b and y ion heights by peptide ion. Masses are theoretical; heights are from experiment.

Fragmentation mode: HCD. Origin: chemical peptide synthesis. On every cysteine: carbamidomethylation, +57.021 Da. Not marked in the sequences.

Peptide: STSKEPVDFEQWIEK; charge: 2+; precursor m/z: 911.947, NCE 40
147.113 38 y1
189.087 43 b2
276.155 55 y2
389.239 38 y3
404.214 15 b4
533.257 100 b5
575.319 51 y4
630.309 2 b6
703.377 15 y5
832.420 11 y6
844.405 15 b8
979.488 15 y7
991.473 2 b9
1094.515 9 y8
1120.516 4 b10
1193.584 2 y9
1248.574 4 b11
1290.636 19 y10

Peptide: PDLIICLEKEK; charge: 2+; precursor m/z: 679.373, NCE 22
147.113 18 y1
213.087 27 b2
276.155 20 y2
326.171 64 b3
404.250 23 y3
439.255 59 b4
552.339 26 b5
573.334 100 y9++
606.321 10 b10++
630.847 19 y10++
646.377 10 y5
712.370 9 b6
806.408 50 y6
919.492 89 y7
954.496 15 b8
1032.576 27 y8
1082.591 10 b9
1145.660 16 y9
1211.634 19 b10
1260.687 7 y10

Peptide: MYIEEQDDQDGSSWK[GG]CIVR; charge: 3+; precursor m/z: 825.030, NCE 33
175.119 42 y1
274.187 28 y2
295.111 100 b2
387.271 15 y3
408.195 20 b3
488.263 9 y6++
547.302 76 y4
789.440 56 y5
840.376 10 y13++
975.519 41 y6
1033.448 10 y16++
1062.551 50 y7
1149.583 21 y8
1206.605 86 y9
1321.632 54 y10
1449.690 17 y11
1564.717 14 y12
1679.744 12 y13

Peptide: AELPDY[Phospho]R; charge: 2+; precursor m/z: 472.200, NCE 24
175.119 2 y1
201.087 57 b2
314.171 11 b3
315.618 24 y4++
372.160 32 y5++
418.149 13 y2
533.176 4 y3
630.228 100 y4
743.312 25 y5